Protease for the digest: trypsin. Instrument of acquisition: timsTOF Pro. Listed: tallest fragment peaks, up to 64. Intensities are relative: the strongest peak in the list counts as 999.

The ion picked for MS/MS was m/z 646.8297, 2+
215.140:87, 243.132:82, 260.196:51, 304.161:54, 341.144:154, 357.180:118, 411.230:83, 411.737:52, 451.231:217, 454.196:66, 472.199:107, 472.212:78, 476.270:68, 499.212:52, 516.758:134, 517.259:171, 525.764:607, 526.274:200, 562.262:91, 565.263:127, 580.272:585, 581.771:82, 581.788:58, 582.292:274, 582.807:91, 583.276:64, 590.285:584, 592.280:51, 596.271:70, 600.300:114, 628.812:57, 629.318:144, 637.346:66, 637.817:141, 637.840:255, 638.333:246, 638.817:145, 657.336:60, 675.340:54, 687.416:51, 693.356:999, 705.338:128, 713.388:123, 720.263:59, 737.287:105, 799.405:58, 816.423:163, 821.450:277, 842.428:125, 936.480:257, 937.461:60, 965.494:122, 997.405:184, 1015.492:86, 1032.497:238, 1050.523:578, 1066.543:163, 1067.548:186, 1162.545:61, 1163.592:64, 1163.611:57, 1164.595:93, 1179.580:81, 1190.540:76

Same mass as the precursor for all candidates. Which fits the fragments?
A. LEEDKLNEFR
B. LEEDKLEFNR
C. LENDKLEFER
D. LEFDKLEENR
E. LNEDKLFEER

LENDKLEFER, labeled C. Per candidate, the matched b and y ions number 8 for A, 6 for B, 17 for C, 5 for D and 12 for E.

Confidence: near certain, 99%
Marked peaks: a2+ at 215.140; b2+ at 243.132; y2+ at 304.161; b3+ at 357.180; y6++ at 411.230; y3+ at 451.231; b4-H2O+ at 454.196; b4+ at 472.199; y8-H2O++ at 516.758; y8-NH3++ at 517.259; y8++ at 525.764; y4-H2O+ at 562.262; y4+ at 580.272; y9-NH3++ at 581.771; b5-H2O+ at 582.292; b5-NH3+ at 583.276; y9++ at 590.285; b5+ at 600.300; parent-H2O++ at 637.817; y5-H2O+ at 675.340; y5+ at 693.356; b6+ at 713.388; y6+ at 821.450; b7+ at 842.428; y7+ at 936.480; y8+ at 1050.523; y9-NH3+ at 1162.545; y9+ at 1179.580